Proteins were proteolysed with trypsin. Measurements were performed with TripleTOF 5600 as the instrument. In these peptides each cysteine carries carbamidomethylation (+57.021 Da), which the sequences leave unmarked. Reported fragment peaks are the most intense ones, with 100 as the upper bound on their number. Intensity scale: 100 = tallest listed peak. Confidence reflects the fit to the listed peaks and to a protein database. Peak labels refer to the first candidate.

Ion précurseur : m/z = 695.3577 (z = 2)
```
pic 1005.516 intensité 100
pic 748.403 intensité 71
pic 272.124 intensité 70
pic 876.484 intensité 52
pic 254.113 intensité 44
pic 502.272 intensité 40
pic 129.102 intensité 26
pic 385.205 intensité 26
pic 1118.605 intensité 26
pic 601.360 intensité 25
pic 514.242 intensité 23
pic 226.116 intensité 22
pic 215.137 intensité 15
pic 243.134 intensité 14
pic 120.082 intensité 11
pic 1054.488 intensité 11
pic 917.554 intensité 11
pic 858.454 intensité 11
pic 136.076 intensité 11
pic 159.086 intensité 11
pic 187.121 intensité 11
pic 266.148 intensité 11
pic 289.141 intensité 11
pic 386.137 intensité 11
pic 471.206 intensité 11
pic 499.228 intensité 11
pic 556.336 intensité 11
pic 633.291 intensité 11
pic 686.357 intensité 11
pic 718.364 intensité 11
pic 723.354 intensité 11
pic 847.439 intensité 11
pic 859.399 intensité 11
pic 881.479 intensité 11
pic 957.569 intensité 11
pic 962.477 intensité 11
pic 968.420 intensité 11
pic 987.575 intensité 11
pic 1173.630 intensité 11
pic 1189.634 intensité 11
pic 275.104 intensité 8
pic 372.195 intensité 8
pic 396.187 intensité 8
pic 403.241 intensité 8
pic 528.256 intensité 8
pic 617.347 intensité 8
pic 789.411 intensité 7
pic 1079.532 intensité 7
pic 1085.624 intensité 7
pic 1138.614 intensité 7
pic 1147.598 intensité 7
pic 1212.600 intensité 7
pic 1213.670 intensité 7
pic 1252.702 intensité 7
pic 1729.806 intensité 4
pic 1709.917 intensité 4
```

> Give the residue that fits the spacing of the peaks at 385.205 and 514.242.
The distance between the peaks is 129.037, which fits the residue mass of glutamate (E), 129.043.

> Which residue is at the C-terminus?
The residue is arginine (R).

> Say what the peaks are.
120.082 → F immonium
215.137 → int. LE-CO
243.134 → int. LE
254.113 → b3-H2O
272.124 → b3
385.205 → b4
502.272 → y4
514.242 → b5
686.357 → prec-H2O^2
748.403 → y6
876.484 → y7
1005.516 → y8
1118.605 → y9
1189.634 → y10

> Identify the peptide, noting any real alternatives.
[Acetyl]-ASALEQFVNNVR
Reliability: confident, 99%

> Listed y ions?
y4, y6, y7, y8, y9 and y10.

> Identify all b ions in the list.
b3, b4 and b5.